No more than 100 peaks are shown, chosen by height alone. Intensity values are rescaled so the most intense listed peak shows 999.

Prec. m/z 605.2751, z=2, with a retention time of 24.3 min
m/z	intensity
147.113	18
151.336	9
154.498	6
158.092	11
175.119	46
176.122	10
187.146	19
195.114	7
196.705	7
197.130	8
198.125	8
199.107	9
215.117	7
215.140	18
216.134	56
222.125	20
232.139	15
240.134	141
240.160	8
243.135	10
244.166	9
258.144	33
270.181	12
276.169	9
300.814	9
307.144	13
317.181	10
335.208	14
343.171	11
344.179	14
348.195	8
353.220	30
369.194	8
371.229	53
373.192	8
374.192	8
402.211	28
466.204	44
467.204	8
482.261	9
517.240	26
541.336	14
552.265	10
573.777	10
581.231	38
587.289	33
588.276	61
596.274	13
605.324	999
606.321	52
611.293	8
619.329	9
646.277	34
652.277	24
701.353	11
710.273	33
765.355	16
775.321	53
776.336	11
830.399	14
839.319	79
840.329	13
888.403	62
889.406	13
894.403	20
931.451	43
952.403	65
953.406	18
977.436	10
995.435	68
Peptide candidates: {"EKIEEN[Deamidated]GSM[Oxidation]R": "confident, 99%"}
Calculated monoisotopic mass: 1208.5343 Da
Matched intensity: 33%
Measured neutral mass: 1208.536 Da
Fragment annotation:
y1 175.119
y4 466.204
y5 581.231
y6 710.273
y7 839.319
y8 952.403
b2 258.144
b3 371.229
b8 888.403
y1-NH3 158.092
y4-CH4SO 402.211
y6-CH4SO 646.277
y7-CH4SO 775.321
b2-H2O 240.134
b3-H2O 353.220
b4-H2O 482.261
b5-H2O 611.293
precursor-H2O++ 596.274
internal IE-CO 215.140
internal IE 243.135
y1 isotope 176.122
y4 isotope 467.204
y7 isotope 840.329
b8 isotope 889.406
y8 isotope 953.406

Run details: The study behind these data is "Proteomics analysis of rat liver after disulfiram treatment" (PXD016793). Biological source: Rattus norvegicus. The sample: strain: Sprague-Dawley; material: liver; treatment: none (standard diet alone); dose: 0 mg/kg body weight; medium: standard diet; time: 12 weeks. Protease: trypsin. Tandem mass spectra were obtained on Q Exactive by means of HCD fragmentation.